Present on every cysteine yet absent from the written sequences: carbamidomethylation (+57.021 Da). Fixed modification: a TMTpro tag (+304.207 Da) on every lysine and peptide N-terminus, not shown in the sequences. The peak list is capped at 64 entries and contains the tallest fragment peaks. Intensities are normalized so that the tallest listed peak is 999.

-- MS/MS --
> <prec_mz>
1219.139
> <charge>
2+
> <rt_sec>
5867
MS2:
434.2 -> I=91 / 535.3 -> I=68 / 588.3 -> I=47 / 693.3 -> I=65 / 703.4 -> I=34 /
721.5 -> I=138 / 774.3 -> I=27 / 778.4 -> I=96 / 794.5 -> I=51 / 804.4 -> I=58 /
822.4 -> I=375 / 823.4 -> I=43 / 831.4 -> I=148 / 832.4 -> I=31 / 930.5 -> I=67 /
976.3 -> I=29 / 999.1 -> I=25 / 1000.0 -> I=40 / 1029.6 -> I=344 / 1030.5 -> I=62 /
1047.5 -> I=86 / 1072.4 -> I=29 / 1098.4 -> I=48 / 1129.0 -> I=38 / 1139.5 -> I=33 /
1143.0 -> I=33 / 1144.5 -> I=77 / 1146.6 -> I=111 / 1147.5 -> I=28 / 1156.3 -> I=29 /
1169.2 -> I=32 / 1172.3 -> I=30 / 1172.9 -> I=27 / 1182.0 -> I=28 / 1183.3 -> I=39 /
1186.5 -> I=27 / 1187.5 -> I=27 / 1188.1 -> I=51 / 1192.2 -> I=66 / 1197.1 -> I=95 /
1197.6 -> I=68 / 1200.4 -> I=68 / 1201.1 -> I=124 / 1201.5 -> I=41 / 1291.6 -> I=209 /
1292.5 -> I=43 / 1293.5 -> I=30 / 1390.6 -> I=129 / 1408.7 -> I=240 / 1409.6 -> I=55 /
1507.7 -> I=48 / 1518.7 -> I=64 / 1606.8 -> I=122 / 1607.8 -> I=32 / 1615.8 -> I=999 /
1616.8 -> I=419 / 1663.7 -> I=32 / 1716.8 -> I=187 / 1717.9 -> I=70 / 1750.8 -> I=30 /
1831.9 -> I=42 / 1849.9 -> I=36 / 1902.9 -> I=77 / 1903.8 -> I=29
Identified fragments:
1615.8 y(16)
1616.8 y(16)+i
822.4 b(4)
1029.6 y(10)
1408.7 b(10)
1291.6 y(12)
1716.8 y(17)
831.4 y(8)
721.5 b(3)
1390.6 y(13) or b(10)-H2O
1606.8 b(12)
1146.6 b(8)
434.2 b(1)
1047.5 b(7)
1902.9 y(18)
1144.5 y(11)
1717.9 y(17)+i
535.3 b(2)
930.5 y(9)
693.3 a(3)
1518.7 y(15)
804.4 b(4)-H2O
1409.6 b(10)+i
794.5 a(4)
1507.7 b(11)
588.3 y(5)
823.4 b(4)+i
1292.5 y(12)+i
1831.9 b(15)-H2O
1849.9 b(15)
703.4 b(3)-H2O
1607.8 b(12)+i
1663.7 b(13)
832.4 y(8)+i
1750.8 b(14)
1903.8 y(18)+i
1147.5 b(8)+i
774.3 y(7)
Call: ETWTPGAVFDVVGSVGQVER [confident]
Modified residues: only the fixed ones; Molecular formula: C103[13C]7H170N26[15N]2O34; Monoisotopic mass: 2436.2610 Da; Backbone bonds with an ion: 14 of 19; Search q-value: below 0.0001; Protein: Phosphoribosylformylglycinamidine cyclo-ligase (purM, A0A291QBQ2); Order not fixed by the main ion series: G6-A7, G16-R20

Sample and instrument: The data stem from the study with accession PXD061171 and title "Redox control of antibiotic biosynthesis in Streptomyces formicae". Sampled organism(s): Streptomyces formicae. Biomass from SFM agar (5 days, cellophane) lysed in SDS, chloroform/methanol precipitation, trypsin digestion in SDC, TMT16plex labelling, pooled, high-pH reversed-phase fractionation, LC-MS/MS on Orbitrap Eclipse. Digest: trypsin. Run on Orbitrap Eclipse, fragmented with CID. Fragment tolerance: 0.5 m/z.